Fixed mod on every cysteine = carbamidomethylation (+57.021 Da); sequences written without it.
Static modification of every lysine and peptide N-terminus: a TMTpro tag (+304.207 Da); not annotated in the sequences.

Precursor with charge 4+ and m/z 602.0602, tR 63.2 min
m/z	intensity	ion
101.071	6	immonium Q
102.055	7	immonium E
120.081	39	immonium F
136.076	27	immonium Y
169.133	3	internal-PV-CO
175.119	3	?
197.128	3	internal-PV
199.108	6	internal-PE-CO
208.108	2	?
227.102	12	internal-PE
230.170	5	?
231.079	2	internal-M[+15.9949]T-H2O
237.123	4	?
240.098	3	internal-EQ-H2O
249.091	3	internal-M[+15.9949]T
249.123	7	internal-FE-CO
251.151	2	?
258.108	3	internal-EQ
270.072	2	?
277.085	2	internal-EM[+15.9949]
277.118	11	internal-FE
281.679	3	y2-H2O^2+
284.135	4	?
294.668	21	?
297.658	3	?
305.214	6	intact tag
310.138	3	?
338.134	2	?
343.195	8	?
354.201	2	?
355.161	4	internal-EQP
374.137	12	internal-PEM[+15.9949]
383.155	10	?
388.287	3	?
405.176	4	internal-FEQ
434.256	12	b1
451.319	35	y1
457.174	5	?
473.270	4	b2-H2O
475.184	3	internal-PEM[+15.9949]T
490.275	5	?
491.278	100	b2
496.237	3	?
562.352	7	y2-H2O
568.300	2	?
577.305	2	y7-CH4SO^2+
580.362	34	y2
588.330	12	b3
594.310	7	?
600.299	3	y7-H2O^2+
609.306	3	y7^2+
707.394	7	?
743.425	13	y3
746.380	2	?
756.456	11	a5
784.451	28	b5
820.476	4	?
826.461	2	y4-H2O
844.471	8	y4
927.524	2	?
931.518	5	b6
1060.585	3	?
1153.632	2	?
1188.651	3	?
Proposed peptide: EGPPVFEQPEM[+15.9949]TYEK (prob. 99%)
Modified residues: oxidation on M11
Chemical formula: C96[13C]14H167N19[15N]4O34S
Precursor error: -0.0 ppm
Bond coverage: 10 of 14
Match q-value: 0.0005

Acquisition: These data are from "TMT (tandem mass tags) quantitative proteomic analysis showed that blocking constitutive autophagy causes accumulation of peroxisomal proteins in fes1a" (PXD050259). The sample originates from Arabidopsis thaliana. Recorded for this sample: material: seedlings; medium: MS solid medium. Cleaved with trypsin. Fragmentation: HCD; instrument: Q Exactive HF.